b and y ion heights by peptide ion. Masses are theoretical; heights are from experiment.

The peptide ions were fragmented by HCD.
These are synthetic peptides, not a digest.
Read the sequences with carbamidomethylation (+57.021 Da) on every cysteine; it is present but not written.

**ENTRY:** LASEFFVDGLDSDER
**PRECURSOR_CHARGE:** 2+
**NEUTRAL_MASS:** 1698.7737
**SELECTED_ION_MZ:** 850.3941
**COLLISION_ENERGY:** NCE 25
peak_mz|Height %|Ion
175.119|4|y1
185.128|15|b2
272.160|10|b3
304.162|17|y2
401.203|18|b4
419.188|3|y3
506.221|15|y4
548.271|20|b5
576.762|1|y10++
621.247|28|y5
650.296|10|y11++
695.340|18|b6
714.818|2|y12++
734.332|9|y6
758.334|12|y13++
791.353|53|y7
793.852|3|y14++
794.408|14|b7
906.380|100|y8
909.435|11|b8
966.457|3|b9
1005.448|74|y9
1079.541|4|b10
1152.517|68|y10
1194.568|2|b11
1281.600|1|b12
1299.585|32|y11
1396.627|1|b13
1428.628|5|y12
1515.660|7|y13
$$$$

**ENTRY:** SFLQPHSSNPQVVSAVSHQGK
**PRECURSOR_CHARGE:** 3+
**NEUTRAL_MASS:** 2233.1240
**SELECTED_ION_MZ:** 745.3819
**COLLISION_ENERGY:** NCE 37
peak_mz|Height %|Ion
147.113|33|y1
204.134|14|y2
235.108|100|b2
332.193|27|y3
348.192|33|b3
407.214|10|y8++
469.252|41|y4
476.250|12|b4
548.265|16|b10++
556.284|71|y5
573.303|8|b5
655.352|27|y6
710.362|12|b6
711.362|10|b13++
726.389|33|y7
797.394|10|b7
813.421|86|y8
831.421|10|y16++
912.490|82|y9
998.469|71|b9
1011.558|33|y10
1223.580|14|b11
1236.670|14|y12
1437.745|8|y14
1524.776|8|y15
$$$$

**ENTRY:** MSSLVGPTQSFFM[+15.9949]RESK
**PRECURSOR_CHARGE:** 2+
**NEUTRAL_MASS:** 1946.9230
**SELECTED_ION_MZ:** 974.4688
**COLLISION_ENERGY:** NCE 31
peak_mz|Height %|Ion
147.113|6|y1
219.080|26|b2
234.145|28|y2
306.112|45|b3
419.196|55|b4
518.264|10|b5
519.289|28|y4
575.286|6|b6
666.324|5|y5
687.330|24|y11++
715.840|87|y12++
765.375|45|y13++
813.392|16|y6
821.917|16|y14++
865.433|18|y15++
901.445|6|b9
960.461|7|y7
1047.493|22|y8
1373.652|35|y11
1430.673|100|y12
1529.742|10|y13
$$$$

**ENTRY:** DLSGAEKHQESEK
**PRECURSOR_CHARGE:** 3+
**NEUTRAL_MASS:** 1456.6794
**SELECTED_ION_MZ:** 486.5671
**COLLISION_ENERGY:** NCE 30
peak_mz|Height %|Ion
147.113|5|y1
229.118|14|b2
276.155|1|y2
316.150|1|b3
363.187|4|y3
379.177|2|y6++
443.225|4|y7++
492.230|2|y4
507.746|1|y8++
543.265|5|y9++
571.775|24|y10++
615.291|100|y11++
620.289|5|y5
671.833|1|y12++
757.348|10|y6
885.442|2|y7
$$$$

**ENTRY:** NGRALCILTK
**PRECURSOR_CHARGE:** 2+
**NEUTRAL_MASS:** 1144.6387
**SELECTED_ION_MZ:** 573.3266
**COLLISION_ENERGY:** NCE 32
peak_mz|Height %|Ion
147.113|54|y1
172.072|1|b2
248.160|90|y2
336.666|37|b6++
361.245|25|y3
393.208|19|b7++
399.210|2|b4
449.750|5|b8++
474.329|4|y4
487.794|1|y8++
500.274|22|b9++
512.294|14|b5
516.305|1|y9++
634.359|7|y5
672.325|58|b6
747.443|3|y6
785.409|100|b7
818.480|8|y7
898.493|90|b8
999.540|34|b9
$$$$

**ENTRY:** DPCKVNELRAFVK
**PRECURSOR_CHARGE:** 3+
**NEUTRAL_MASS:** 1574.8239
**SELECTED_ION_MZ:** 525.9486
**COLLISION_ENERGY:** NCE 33
peak_mz|Height %|Ion
147.113|61|y1
213.087|14|b2
246.181|11|y2
367.240|54|y6++
373.118|18|b3
464.287|4|y4
488.782|18|y8++
501.213|4|b4
538.317|54|y9++
592.298|11|b10++
600.281|7|b5
602.364|79|y10++
620.388|4|y5
665.832|25|b11++
682.379|100|y11++
715.366|14|b12++
730.906|14|y12++
733.472|7|y6
843.367|4|b7
976.557|14|y8
1075.626|11|y9
$$$$

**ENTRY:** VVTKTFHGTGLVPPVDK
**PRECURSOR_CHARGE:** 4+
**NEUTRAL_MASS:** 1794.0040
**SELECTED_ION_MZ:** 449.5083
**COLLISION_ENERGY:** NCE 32
peak_mz|Height %|Ion
147.113|10|y1
199.144|33|b2
229.634|5|y4++
262.140|32|y2
278.160|76|y5++
300.192|5|b3
361.208|9|y3
407.235|2|b7++
435.745|4|b8++
458.261|88|y4
486.269|6|b9++
491.782|1|y10++
499.280|1|y14+++
514.780|53|b10++
555.314|100|y5
571.322|22|b11++
620.856|4|b12++
870.483|2|b8
1028.552|4|b10
1141.636|4|b11
$$$$

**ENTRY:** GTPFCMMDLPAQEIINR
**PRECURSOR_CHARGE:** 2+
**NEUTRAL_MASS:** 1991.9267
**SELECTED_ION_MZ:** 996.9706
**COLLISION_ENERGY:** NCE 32
peak_mz|Height %|Ion
175.119|4|y1
256.129|1|b3
289.162|5|y2
402.246|6|y3
515.330|7|y4
563.228|2|b5
644.373|5|y5
772.431|4|y6
843.468|5|y7
917.936|8|y15++
940.521|100|y8
1053.605|30|y9
1168.632|28|y10
1299.673|32|y11
1430.713|23|y12
1590.744|17|y13
1737.812|6|y14
$$$$

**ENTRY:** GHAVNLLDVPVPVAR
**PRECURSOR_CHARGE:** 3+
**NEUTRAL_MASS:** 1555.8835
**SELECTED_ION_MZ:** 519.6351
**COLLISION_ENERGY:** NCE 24
peak_mz|Height %|Ion
175.119|1|y1
221.642|5|y4++
266.125|2|b3
296.664|3|b6++
319.703|23|y6++
353.206|7|b7++
365.193|2|b4
369.237|3|y7++
410.719|12|b8++
442.277|36|y4
460.253|2|b9++
479.236|4|b5
508.780|2|b10++
541.346|4|y5
592.320|30|b6
638.398|100|y6
705.404|6|b7
737.467|4|y7
820.431|55|b8
852.494|17|y8
919.500|19|b9
$$$$

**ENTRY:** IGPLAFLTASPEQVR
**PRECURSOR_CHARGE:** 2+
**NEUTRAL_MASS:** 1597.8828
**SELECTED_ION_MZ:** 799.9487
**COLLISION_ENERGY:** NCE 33
peak_mz|Height %|Ion
171.113|1|b2
175.119|8|y1
268.166|29|b3
274.187|2|y2
381.250|6|b4
402.246|7|y3
452.287|18|b5
599.355|22|b6
628.341|30|y5
712.439|5|b7
714.896|7|y13++
715.373|47|y6
786.410|49|y7
813.487|1|b8
884.524|1|b9
887.458|100|y8
1000.542|74|y9
1147.611|97|y10
1218.648|49|y11
1331.732|7|y12
1485.806|1|y14
$$$$

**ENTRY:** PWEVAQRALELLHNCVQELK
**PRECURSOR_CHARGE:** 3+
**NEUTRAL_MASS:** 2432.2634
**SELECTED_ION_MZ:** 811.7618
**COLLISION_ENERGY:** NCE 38
peak_mz|Height %|Ion
147.113|93|y1
260.197|61|y2
284.139|100|b2
389.239|18|y3
413.182|61|b3
469.746|25|b8++
514.253|23|y8++
517.298|18|y4
583.287|9|b5
590.809|30|b10++
616.366|7|y5
647.351|20|b11++
772.423|18|b13++
776.397|27|y6
829.444|18|b14++
867.447|7|b7
890.440|52|y7
909.459|20|b15++
938.484|7|b8
961.517|9|y16++
1023.023|7|b17++
1027.499|32|y8
1051.568|11|b9
1075.573|18|y18++
1168.613|20|y19++
1180.611|39|b10
1293.695|25|b11
1406.779|30|b12
$$$$

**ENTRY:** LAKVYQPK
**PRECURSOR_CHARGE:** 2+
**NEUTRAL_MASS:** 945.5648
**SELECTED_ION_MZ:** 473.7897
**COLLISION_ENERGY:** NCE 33
peak_mz|Height %|Ion
147.113|14|y1
185.128|15|b2
244.166|100|y2
313.223|6|b3
372.224|9|y3
381.729|52|y6++
412.292|17|b4
417.248|30|y7++
535.287|51|y4
575.355|3|b5
634.356|90|y5
703.414|6|b6
762.451|47|y6
833.488|26|y7
$$$$